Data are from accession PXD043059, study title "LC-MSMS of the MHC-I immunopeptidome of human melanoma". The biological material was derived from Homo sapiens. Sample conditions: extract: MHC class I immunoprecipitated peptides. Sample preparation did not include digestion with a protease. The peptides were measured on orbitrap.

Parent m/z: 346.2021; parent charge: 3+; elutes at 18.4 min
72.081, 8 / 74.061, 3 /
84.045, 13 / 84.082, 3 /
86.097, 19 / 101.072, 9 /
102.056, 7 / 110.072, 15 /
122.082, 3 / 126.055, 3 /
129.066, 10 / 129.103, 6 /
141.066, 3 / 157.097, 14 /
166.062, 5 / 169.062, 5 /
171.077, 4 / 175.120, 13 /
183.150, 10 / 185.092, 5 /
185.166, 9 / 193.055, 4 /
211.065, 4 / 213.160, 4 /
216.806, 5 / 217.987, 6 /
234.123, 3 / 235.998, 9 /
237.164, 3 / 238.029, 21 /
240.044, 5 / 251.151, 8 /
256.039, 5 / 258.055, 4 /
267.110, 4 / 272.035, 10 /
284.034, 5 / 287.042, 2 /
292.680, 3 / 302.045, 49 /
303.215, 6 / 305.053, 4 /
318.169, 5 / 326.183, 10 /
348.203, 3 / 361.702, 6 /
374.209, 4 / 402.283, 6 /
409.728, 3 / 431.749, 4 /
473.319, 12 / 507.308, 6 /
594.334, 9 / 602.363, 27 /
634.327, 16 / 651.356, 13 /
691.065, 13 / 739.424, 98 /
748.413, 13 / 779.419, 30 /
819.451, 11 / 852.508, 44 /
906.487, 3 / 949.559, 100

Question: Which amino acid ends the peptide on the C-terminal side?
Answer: Arginine, i.e. R.

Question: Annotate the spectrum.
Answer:
* 175.120 = y1
* 303.215 = y2
* 402.283 = y3
* 473.319 = y4
* 237.164 = y4++
* 602.363 = y5
* 739.424 = y6
* 852.508 = y7
* 949.559 = y8
* 185.092 = b2
* 292.680 = y5-H2O++
* 361.702 = y6-NH3++
* 157.097 = a2
* 251.151 = internal-IH
* 267.110 = internal-HE
* 348.203 = internal-PIH
* 72.081 = V immonium
* 84.045 = E-H2O immonium
* 84.082 = K-NH3 immonium
* 86.097 = L/I immonium
* 102.056 = E immonium
* 110.072 = H immonium

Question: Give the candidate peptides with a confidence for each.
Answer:
- SPIHEAVKR (0.99)
Probable second peptide in the scan: EGAGAGSGFRK/3 at m/z 346.18, with y4 507.308, y5 594.334, y6 651.356, y8 779.419